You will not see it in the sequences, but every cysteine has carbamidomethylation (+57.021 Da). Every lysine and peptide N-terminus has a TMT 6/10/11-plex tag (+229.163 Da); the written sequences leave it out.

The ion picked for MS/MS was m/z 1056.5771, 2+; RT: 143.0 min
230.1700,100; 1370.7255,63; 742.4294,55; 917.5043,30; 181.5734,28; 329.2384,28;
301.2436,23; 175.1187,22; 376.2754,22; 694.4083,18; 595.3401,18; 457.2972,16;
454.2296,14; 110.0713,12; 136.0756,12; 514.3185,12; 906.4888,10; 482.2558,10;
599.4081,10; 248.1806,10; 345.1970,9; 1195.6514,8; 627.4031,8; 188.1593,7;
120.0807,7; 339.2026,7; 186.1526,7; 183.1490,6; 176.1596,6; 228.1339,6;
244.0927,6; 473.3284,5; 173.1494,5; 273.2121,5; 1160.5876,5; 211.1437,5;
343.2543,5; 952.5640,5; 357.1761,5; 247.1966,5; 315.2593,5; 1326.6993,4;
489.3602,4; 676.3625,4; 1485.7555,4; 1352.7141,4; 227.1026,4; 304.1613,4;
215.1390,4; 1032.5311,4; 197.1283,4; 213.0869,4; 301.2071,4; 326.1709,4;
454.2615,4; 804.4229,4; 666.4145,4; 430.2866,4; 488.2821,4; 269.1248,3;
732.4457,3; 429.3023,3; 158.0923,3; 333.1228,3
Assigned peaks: 158.0923 (y1-NH3), 175.1187 (y1), 183.1490 (int(PL-CO)), 197.1283 (int(TL-H2O)), 211.1437 (int(PL)), 213.0869 (int(DP)), 215.1390 (int(TL)), 230.1700 (tag ion), 244.0927 (int(QD)), 301.2436 (a1), 304.1613 (y2), 326.1709 (int(LDP)), 329.2384 (b1), 339.2026 (int(PLQ)), 357.1761 (int(LQD)), 429.3023 (a2), 454.2296 (int(DPLQ)), 457.2972 (b2), 488.2821 (y4), 514.3185 (b3), 599.4081 (a4), 627.4031 (b4), 676.3625 (y6), 742.4294 (b5), 804.4229 (y7), 917.5043 (y8), 952.5640 (b7), 1032.5311 (y9), 1160.5876 (y10), 1195.6514 (b9), 1352.7141 (y12-H2O), 1370.7255 (y12), 1485.7555 (y13)
Assignment: VQGLDPLQDLQSTLAER - 99%
Chemical formula: C88[13C]4H155N24[15N]O31 | Calculated mass: 2111.1425 Da | Precursor mass error: -1.4 ppm | Share of listed intensity explained: 66% | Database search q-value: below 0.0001 | Measured neutral mass: 2111.140 Da | Residues whose order the peaks leave open: P6-L7, S12-T13, L14-A15

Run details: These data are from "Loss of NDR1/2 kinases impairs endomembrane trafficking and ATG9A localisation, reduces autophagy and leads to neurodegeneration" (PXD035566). In terms of species, the sample is from Mus musculus. Recorded for this sample: strain: C57BL/6J background; material: hippocampus; time: postnatal day 20; extract: total proteome (phospho-enrichment flow-through), high-pH reversed-phase fraction; tmt mix: 5 control and 5 Ndr1/2 double knockout hippocampi; fraction: high-pH fraction 4. For digestion, trypsin was used. The measurements used Orbitrap Eclipse as the mass spectrometer and HCD for fragmentation.